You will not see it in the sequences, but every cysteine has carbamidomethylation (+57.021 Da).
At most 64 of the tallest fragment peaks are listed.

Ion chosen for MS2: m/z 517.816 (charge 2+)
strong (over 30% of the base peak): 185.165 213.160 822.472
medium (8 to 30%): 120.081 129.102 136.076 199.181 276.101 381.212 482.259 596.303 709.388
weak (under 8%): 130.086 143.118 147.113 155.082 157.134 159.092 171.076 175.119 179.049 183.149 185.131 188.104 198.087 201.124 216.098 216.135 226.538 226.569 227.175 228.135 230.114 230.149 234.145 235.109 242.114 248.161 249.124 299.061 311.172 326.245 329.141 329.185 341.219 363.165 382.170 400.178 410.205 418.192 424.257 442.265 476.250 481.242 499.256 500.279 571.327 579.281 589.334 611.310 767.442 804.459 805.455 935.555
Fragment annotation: 120.081 imm(F); 129.102 y1-18; 130.086 y1-17; 147.113 y1; 185.165 a2; 188.104 internal-NT-28; 198.087 internal-NT-18; 199.181 internal-IL-28; 213.160 b2; 216.098 internal-NT; 216.135 y2-18; 227.175 internal-IL; 228.135 internal-LN; 234.145 y2; 235.109 internal-FS; 249.124 internal-TF; 311.172 internal-LNT-18; 326.245 b3; 329.185 internal-LNT; 341.219 internal-LLN; 363.165 internal-NTF; 381.212 y3; 442.265 internal-LLNT; 476.250 internal-LNTF; 482.259 y4; 579.281 y5-17; 596.303 y5; 709.388 y6; 804.459 y7-18; 822.472 y7; 935.555 y8
Putative peptide: VILLNTFSK
Certainty: almost certain
Chemical formula: C49H83N11O13; Calculated mass: 1033.6172 Da; Intensity explained: 74%; Backbone bonds with an ion: 8 of 8; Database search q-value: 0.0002; Taxon: Fervidobacterium pennivorans

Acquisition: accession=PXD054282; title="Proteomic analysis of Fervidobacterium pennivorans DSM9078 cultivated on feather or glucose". The biological material was derived from Fervidobacterium pennivorans DSM 9078. Conditions of this sample: strain: DSM 9078; genome: CP003260. Proteins were digested with trypsin. These spectra were measured on Orbitrap Exploris 480.